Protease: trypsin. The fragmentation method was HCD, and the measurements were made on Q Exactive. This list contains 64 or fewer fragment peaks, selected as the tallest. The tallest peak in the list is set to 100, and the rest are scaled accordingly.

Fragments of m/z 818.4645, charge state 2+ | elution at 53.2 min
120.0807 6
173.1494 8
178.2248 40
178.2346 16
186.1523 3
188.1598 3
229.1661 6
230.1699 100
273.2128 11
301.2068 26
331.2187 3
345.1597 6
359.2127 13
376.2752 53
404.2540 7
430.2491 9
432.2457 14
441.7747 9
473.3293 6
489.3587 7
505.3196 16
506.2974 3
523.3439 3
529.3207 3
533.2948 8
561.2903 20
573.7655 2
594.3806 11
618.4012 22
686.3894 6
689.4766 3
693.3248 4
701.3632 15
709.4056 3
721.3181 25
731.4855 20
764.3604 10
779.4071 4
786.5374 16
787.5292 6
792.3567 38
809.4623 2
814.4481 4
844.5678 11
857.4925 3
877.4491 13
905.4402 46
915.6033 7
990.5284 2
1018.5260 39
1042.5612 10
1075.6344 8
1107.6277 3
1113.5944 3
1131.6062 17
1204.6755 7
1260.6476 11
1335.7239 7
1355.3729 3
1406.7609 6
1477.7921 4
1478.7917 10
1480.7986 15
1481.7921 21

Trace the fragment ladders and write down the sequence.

The neutral mass is 1634.914 Da for the 2+ precursor at m/z 818.4645.

y series, C-terminal residue first, counted from water plus a proton (19.018):
y1 376.2752: +357.2574 = K(+229.16)
y2 505.3196: +129.0444 = E
y3 618.4012: +113.0816 = L/I
y4 731.4855: +113.0843 = L/I
y5 844.5678: +113.0823 = L/I
y6 915.6033: +71.0355 = A
y7 1075.6344: +160.0311 = C(+57.02)
y8 1204.6755: +129.0411 = E
y9 1335.7239: +131.0484 = M
Interval from the last y ion to the full peptide (MH+): 300.20 = A with the terminal +229.16

The b-ion series, read from the N-terminus, with a start of 1.007 (one proton):
b1 301.2068: +300.1995 = A with the terminal +229.16
b2 432.2457: +131.0389 = M
b3 561.2903: +129.0446 = E
b4 721.3181: +160.0278 = C(+57.02)
b5 792.3567: +71.0386 = A
b6 905.4402: +113.0835 = L/I
b7 1018.5260: +113.0858 = L/I
b8 1131.6062: +113.0802 = L/I
b9 1260.6476: +129.0414 = E
Going from the last b ion to the whole peptide (MH+ minus water): 357.26 = K(+229.16)

(tmt)-AMEC(cam)ALLLEK(tmt), calculated mass 1634.914 Da, is the peptide that was matched. Note that the steps do not separate L from I.

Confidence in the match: confident, 99%
What each peak is:
230.1699: intact tag
273.2128: a1
301.2068: b1
345.1597: int(C(cam)AL)
376.2752: y1
404.2540: a2
432.2457: b2
505.3196: y2
529.3207: y7-H2O++
533.2948: a3
561.2903: b3
618.4012: y3
693.3248: a4
721.3181: b4
731.4855: y4
764.3604: a5
792.3567: b5
809.4623: p-H2O++
844.5678: y5
877.4491: a6
905.4402: b6
915.6033: y6
990.5284: a7
1018.5260: b7
1075.6344: y7
1113.5944: b8-H2O
1131.6062: b8
1204.6755: y8
1260.6476: b9
1335.7239: y9
Further peaks fit a co-eluting peptide: (tmt)-EAVGDLLDAFK(tmt) [z=2] - b2 430.2491, y2 523.3439, y3 594.3806, b5 701.3632, y4 709.4056, b6 814.4481, b8 1042.5612, y8 1107.6277